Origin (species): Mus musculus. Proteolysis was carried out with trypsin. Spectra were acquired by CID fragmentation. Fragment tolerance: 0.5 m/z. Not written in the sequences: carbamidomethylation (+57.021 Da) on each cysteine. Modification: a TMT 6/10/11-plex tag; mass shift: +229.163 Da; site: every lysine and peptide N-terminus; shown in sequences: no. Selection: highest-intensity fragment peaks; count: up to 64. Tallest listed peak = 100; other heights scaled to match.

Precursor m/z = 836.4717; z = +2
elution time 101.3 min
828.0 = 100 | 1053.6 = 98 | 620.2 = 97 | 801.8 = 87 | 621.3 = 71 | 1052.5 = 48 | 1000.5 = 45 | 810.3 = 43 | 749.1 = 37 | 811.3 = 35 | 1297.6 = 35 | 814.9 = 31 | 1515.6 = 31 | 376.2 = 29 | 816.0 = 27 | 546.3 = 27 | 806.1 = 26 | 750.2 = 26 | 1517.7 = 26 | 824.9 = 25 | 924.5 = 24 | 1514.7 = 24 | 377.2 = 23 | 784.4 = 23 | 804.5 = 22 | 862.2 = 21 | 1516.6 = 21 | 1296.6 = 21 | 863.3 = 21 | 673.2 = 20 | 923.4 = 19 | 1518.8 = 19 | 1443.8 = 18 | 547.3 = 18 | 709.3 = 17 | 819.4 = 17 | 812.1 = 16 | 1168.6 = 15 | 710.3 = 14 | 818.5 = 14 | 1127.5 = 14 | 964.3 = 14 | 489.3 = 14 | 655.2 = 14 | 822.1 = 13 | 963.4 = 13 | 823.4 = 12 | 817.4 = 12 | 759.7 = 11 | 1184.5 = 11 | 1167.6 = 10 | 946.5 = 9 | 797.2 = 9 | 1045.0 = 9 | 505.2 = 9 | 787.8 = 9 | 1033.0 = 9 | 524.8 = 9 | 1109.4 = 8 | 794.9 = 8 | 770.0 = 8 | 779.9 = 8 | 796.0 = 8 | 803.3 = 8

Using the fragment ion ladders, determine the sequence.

The precursor sits at m/z 836.4717 with charge 2+, so the neutral mass is 1670.929 Da.

y ions: C-terminus first, starting mass water plus a proton (19.018):
y1 376.2: +357.2 = K(+229.16)
y2 489.3: +113.1 = L/I
y3 546.3: +57.0 = G
y4 709.3: +163.0 = Y
y5 810.3: +101.0 = T
y6 923.4: +113.1 = L/I
y7 1052.5: +129.1 = E
y8 1167.6: +115.1 = D
From the last y ion up to MH+: 504.3 = a gap (could be C(+57.02) + D, or F + Q, or M(+15.99) + Q, after taking off the terminal +229.16, in either order)

b ions, from the N-terminus, starting at a proton (1.007):
b2 505.2: +504.2 = a gap (could be C(+57.02) + D, or F + Q, or M(+15.99) + Q, after taking off the terminal +229.16, in either order)
b3 620.2: +115.0 = D
b5 862.2: +242.0 = a gap (could be E + L/I, or N + Q, in either order)
b6 963.4: +101.2 = T
b(n) 1296.6: +333.2 = a gap (could be F + W, or M(+15.99) + W, in either order)
From the last b ion to the whole peptide (MH+ - H2O): 357.3 = K(+229.16)

These steps get as far as [504.2 Da]DELTYGLK, leaving the gaps open. Each L may be isoleucine.

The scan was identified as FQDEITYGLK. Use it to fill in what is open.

- (tmt)-FQ: calculated 504.290, observed 504.2
Its calculated mass is 1670.929 Da, and the precursor gives 1670.929.

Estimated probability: 99%
Ion assignments: 620.2 b(3) | 1052.5 y(7) | 810.3 y(5) | 376.2 y(1) | 546.3 y(3) | 862.2 b(5) | 1296.6 b(9) | 923.4 y(6) | 709.3 y(4) | 489.3 y(2) | 963.4 b(6) | 1167.6 y(8) | 505.2 b(2) | 1109.4 b(7)-NH3